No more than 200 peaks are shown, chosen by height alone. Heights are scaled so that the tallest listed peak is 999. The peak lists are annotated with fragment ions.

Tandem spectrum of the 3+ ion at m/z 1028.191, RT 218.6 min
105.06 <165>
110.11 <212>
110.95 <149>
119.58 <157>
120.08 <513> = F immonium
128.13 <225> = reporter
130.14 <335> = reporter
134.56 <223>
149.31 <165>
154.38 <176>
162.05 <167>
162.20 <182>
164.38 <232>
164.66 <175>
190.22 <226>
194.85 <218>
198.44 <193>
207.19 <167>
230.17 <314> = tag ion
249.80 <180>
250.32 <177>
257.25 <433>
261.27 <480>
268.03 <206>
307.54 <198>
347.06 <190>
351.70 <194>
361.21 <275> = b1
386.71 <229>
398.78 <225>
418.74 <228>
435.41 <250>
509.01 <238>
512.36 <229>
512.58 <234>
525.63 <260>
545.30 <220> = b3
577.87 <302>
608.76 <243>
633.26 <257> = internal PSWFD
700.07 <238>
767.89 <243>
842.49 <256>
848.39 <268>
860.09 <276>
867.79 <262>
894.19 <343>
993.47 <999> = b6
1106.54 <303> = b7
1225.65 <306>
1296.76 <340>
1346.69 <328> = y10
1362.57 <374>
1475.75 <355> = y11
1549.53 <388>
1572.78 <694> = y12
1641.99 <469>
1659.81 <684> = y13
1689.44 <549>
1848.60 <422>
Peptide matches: {"[TMT6plex]-MPSWFDIFGLSPESPSDEEGIK[TMT6plex]R": "90%"}
Modified residues: a TMT 6/10/11-plex tag on the N-terminus and a TMT 6/10/11-plex tag on K22
Theoretical neutral mass: 3081.5523 Da
Cleavages seen: 8 of 22
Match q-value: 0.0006
Observed mass: 3081.551 Da
Order not shown by the fragments: P2-S3, W4-D6, F8-L10, S14-R23

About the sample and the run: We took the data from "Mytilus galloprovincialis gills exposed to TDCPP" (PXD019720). Material from Mytilus galloprovincialis was analysed. Experimental condition: run type: fraction series; material: gills; mixed conditions: control, solvent control (acetone) and TDCPP 10 µg/L at 7 and 28 days; extract: high pH reversed-phase peptide fraction; fraction: fraction 6. Proteins were subjected to digestion with trypsin. Measured on LTQ Orbitrap Elite.